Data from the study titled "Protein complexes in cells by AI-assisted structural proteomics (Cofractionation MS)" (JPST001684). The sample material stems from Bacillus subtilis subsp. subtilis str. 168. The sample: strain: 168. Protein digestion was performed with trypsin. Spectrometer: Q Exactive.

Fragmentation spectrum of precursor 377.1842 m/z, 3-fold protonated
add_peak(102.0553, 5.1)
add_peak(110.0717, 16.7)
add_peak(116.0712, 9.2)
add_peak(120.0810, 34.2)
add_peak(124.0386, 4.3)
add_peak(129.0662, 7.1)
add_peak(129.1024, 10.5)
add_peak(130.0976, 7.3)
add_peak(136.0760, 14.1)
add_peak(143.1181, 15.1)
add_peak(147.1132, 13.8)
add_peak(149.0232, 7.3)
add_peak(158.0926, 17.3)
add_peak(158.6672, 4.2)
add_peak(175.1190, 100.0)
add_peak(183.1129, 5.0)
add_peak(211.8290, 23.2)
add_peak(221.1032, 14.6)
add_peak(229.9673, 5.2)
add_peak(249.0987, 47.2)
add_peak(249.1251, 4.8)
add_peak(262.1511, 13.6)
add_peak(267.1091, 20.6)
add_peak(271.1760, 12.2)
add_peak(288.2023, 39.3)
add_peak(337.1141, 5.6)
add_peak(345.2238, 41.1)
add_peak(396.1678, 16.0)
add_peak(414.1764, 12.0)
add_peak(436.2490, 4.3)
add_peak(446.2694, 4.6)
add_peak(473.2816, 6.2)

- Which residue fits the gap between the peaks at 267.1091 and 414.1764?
  The step is 147.0673; phenylalanine (F) has residue mass 147.0684 and matches it.

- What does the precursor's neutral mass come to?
  A neutral mass of 1128.531 Da follows from (m/z − 1.00728) × 3.

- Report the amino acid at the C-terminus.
  R = arginine.

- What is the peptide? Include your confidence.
  EHFENQGIR
Est. probability: 99%

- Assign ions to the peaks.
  {"102.0553": "a1", "110.0717": "immonium H", "120.0810": "immonium F", "158.0926": "y1-NH3", "175.1190": "y1", "249.0987": "b2-H2O", "267.1091": "b2", "271.1760": "y2-NH3", "288.2023": "y2", "345.2238": "y3", "396.1678": "b3-H2O", "414.1764": "b3", "473.2816": "y4"}

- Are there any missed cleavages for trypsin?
  No, none.

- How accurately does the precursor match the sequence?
  Taking 377.1843 as the calculated m/z, the error equals -0.4 ppm.

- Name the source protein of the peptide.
  Ribosome biogenesis GTPase A (rbgA, O31743), residues 73 to 81.